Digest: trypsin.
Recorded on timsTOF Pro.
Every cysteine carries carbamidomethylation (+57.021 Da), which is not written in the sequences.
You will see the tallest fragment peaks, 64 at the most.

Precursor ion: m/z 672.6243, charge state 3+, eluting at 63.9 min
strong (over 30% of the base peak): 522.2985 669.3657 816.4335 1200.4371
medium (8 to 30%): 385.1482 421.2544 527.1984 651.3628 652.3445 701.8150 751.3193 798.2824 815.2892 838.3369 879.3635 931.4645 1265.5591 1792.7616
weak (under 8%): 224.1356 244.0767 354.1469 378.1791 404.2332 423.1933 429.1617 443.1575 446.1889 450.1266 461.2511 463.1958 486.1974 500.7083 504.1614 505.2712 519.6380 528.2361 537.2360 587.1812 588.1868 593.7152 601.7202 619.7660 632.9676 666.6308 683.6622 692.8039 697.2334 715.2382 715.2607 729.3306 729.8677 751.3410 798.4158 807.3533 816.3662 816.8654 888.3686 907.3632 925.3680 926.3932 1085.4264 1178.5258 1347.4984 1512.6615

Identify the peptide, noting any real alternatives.
(pyro)-QLCTQHSSCDFFTFVR, probability 99%

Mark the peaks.
m/z 421.2544: y3 +FVR
m/z 522.2985: y4 +T
m/z 669.3657: y5 +F
m/z 816.4335: y6 +F
m/z 931.4645: y7 +D
m/z 1178.5258: y9 +SC
m/z 1265.5591: y10 +S
m/z 701.8150: y11 2+ +H
m/z 816.3662: y13 2+ +TQ
m/z 385.1482: b3 +(pyro)-QLC
m/z 486.1974: b4 +T
m/z 751.3193: b6 +QH
m/z 838.3369: b7 +S
m/z 925.3680: b8 +S
m/z 463.1958: b8 2+
m/z 1085.4264: b9 +C
m/z 1200.4371: b10 +D
m/z 1347.4984: b11 +F
m/z 404.2332: y3-NH3
m/z 505.2712: y4-NH3
m/z 651.3628: y5-H2O
m/z 652.3445: y5-NH3
m/z 798.4158: y6-H2O
m/z 692.8039: y11-H2O 2+
m/z 1512.6615: y12-H2O
m/z 807.3533: y13-H2O 2+
m/z 907.3632: b8-H2O
m/z 666.6308: prec-H2O 3+
m/z 450.1266: int SSCD
m/z 527.1984: int CTQH
m/z 816.8654: y13 2+ 13C

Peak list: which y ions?
y3, y4, y5, y6, y7, y9, y10, y11 and y13.

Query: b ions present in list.
b3, b4, b6, b7, b8, b9, b10 and b11.